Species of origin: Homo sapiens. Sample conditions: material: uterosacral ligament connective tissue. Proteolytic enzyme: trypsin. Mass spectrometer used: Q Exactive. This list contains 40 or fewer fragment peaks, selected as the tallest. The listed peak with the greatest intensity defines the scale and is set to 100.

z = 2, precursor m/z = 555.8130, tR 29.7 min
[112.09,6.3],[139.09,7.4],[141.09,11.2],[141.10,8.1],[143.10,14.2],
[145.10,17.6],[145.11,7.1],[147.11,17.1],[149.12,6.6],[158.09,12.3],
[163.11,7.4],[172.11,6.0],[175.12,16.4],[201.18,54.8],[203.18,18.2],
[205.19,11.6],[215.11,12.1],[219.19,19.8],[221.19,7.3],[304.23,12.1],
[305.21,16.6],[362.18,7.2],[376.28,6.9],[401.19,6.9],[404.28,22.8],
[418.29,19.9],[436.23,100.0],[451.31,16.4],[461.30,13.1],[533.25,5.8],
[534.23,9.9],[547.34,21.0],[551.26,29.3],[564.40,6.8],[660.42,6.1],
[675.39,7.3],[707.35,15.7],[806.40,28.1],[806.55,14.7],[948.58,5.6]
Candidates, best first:
  (itraq8)-VGVN(deam)GFGR	near certain
Elemental formula: C42[13C]7H79N14[15N]O14 | Theoretical neutral mass: 1109.6136 Da | Mass error: -1.9 ppm | Explained intensity: 44% | Observed mass: 1109.611 Da | Order taken from the database: G5-G7
Labelled peaks: {"Imm-R-NH3": 112.09, "y1-NH3": 158.09, "y1": 175.12, "y2-NH3": 215.11, "whole tag": 305.21, "y3-NH3": 362.18, "a1": 376.28, "b1": 404.28, "y4": 436.23, "b2": 461.30, "y5-NH3": 534.23, "y5": 551.26, "b4": 675.39, "y7": 707.35}